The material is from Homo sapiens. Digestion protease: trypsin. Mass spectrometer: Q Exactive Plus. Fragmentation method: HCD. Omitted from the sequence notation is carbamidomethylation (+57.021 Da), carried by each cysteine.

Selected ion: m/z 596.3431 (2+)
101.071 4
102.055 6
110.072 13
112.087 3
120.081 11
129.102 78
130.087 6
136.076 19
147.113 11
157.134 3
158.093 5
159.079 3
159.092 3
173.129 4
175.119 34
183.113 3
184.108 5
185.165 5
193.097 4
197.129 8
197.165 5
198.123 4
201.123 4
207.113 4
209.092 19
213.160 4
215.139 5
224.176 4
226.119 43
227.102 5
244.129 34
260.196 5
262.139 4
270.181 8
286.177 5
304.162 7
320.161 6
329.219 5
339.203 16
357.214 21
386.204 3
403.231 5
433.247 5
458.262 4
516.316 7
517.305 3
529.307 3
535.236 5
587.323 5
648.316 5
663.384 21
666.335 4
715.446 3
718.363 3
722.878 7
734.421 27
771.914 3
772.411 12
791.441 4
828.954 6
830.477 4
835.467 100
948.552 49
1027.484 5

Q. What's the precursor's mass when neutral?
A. Multiplying (m/z − 1.00728) by 2 gives a neutral mass of 1190.672 Da.

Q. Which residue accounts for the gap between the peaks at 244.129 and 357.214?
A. A residue mass of 113.084, that of leucine or isoleucine (L/I), matches the observed gap of 113.085.

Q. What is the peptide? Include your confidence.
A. DKITAFIVER
Posterior probability: 99%
Not ruled out: none

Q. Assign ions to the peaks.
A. 835.467 is y7 | 948.552 is y8 | 226.119 is b2-H2O | 175.119 is y1 | 244.129 is b2 | 734.421 is y6 | 663.384 is y5 | 357.214 is b3 | 339.203 is b3-H2O | 120.081 is imm F | 197.129 is IT-H2O internal | 304.162 is y2 | 516.316 is y4 | 320.161 is TAF internal | 102.055 is imm E | 403.231 is y3 | 215.139 is IT internal | 227.102 is b2-NH3 | 433.247 is ITAF internal | 286.177 is ITA internal | 158.093 is y1-NH3 | 185.165 is IV-CO internal | 329.219 is a3 | 458.262 is b4 | 213.160 is IV internal | 112.087 is imm R-NH3 | 386.204 is y3-NH3